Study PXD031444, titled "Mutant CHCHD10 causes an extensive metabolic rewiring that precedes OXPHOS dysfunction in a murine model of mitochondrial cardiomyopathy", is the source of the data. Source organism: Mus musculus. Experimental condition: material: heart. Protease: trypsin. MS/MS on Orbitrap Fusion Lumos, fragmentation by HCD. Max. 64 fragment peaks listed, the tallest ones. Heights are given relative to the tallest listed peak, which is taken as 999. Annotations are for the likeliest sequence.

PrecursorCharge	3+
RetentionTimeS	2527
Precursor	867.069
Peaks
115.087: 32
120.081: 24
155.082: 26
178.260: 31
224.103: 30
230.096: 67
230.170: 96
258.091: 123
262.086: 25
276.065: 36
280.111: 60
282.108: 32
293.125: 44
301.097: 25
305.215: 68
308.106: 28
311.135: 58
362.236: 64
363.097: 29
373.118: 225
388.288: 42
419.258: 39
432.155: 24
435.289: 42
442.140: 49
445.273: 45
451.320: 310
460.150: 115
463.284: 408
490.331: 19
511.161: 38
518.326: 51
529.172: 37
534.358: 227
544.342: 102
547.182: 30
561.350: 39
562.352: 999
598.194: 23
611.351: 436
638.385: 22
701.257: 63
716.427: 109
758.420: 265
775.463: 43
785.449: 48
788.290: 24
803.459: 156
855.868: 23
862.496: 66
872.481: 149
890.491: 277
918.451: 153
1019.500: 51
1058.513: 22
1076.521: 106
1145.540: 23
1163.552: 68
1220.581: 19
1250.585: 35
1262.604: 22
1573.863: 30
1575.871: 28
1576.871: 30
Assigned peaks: 451.320 (y1+ +K[TMTpro]), 611.351 (y2+ +C[Carbamidomethyl]), 758.420 (y3+ +F), 918.451 (y4+ +C[Carbamidomethyl]), 1019.500 (y5+ +T), 1076.521 (y6+ +G), 1163.552 (y7+ +S), 1250.585 (y8+ +S), 362.236 (b1+ +[TMTpro]-G), 463.284 (b2+ +T), 562.352 (b3+ +V), 716.427 (b5+ +PG), 803.459 (b6+ +S), 890.491 (b7+ +S), 1262.604 (b10+ +PC[Carbamidomethyl]D), 1058.513 (y6-H2O+), 1145.540 (y7-H2O+), 445.273 (b2-H2O+), 544.342 (b3-H2O+), 785.449 (b6-H2O+), 872.481 (b7-H2O+), 435.289 (a2+), 534.358 (a3+), 775.463 (a6+), 862.496 (a7+), 155.082 (internal PG), 230.096 (internal PC[Carbamidomethyl]-CO), 258.091 (internal PC[Carbamidomethyl]), 262.086 (internal TC[Carbamidomethyl]), 276.065 (internal C[Carbamidomethyl]D), 280.111 (internal C[Carbamidomethyl]F-CO), 308.106 (internal C[Carbamidomethyl]F), 363.097 (internal C[Carbamidomethyl]DS), 373.118 (internal PC[Carbamidomethyl]D), 432.155 (internal SSPC[Carbamidomethyl]), 460.150 (internal SPC[Carbamidomethyl]D), 547.182 (internal PC[Carbamidomethyl]DSS), 120.081 (F immonium), 305.215 (tag ion)
Proposed peptides:
  [TMTpro]-GTVPGSSPC[Carbamidomethyl]DSSSGTC[Carbamidomethyl]FC[Carbamidomethyl]K[TMTpro] [strong, 90%]
Formula: C94[13C]14H173N25[15N]4O38S3 | Cleavages seen: 15 of 18 | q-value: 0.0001 | Protein: Laminin subunit beta-2 (Lamb2, Q61292) | Residues: 479-497 | Taxon: Mus musculus | Neutral mass: 2598.185 Da | Order taken from the database: P4-G5, P8-D10